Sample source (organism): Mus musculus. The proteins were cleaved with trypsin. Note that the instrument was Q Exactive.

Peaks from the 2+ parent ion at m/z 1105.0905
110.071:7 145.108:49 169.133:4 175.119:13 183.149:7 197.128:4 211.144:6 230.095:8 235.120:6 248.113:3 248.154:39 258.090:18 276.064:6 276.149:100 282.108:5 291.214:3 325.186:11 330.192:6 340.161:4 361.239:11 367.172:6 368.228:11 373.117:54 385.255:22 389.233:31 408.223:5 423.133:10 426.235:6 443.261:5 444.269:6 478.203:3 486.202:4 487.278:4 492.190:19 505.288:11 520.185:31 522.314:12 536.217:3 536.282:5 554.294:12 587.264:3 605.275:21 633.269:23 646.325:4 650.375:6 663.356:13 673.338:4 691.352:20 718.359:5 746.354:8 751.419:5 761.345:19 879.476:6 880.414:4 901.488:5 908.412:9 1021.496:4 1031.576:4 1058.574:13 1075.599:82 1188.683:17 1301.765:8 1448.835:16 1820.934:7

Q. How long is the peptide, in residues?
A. 17 amino acid residues.

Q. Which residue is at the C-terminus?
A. R, arginine.

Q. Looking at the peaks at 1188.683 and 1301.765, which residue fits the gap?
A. Here the gap is 113.082, a match for leucine or isoleucine (L/I) with its residue mass of 113.084.

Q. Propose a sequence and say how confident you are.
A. {"[iTRAQ4plex]-MIPC[Carbamidomethyl]DFLIPVQTQHPIR": "99%"}

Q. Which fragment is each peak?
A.
110.071	imm(H)
145.108	tag ion
169.133	int PV-CO
175.119	y1
183.149	int IP-CO
197.128	int PV
211.144	int IP
230.095	int PC[Carbamidomethyl]-CO
235.120	int HP
248.154	a1
258.090	int PC[Carbamidomethyl]
276.064	int C[Carbamidomethyl]D
276.149	b1
325.186	int PVQ
361.239	a2
367.172	int TQH
368.228	y3-NH3
373.117	int PC[Carbamidomethyl]D
385.255	y3
389.233	b2
423.133	int C[Carbamidomethyl]DF
426.235	int PVQT
486.202	int IPC[Carbamidomethyl]D
505.288	y4-NH3
520.185	int PC[Carbamidomethyl]DF
522.314	y4
536.217	int C[Carbamidomethyl]DFL
554.294	int PVQTQ
633.269	int PC[Carbamidomethyl]DFL
650.375	y5
691.352	int PVQTQH
746.354	int PC[Carbamidomethyl]DFLI
751.419	y6
761.345	b5
879.476	y7
880.414	a6
908.412	b6
1021.496	b7
1058.574	y9-NH3
1075.599	y9
1188.683	y10
1301.765	y11
1448.835	y12
1820.934	y15

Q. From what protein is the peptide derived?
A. Glucose-6-phosphate isomerase (Gpi, P06745), residues 401 to 417 (not unique: other genes encoding it, 1).

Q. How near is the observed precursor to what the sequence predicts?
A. The calculated m/z equals 1105.0907; accordingly, the error equals -0.2 ppm.

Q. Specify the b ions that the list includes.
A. b1, b2, b5, b6 and b7.

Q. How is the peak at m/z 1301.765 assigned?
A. The peak at m/z 1301.765 belongs to y11, i.e. the last 11 residues (LIPVQTQHPIR), charge 1+.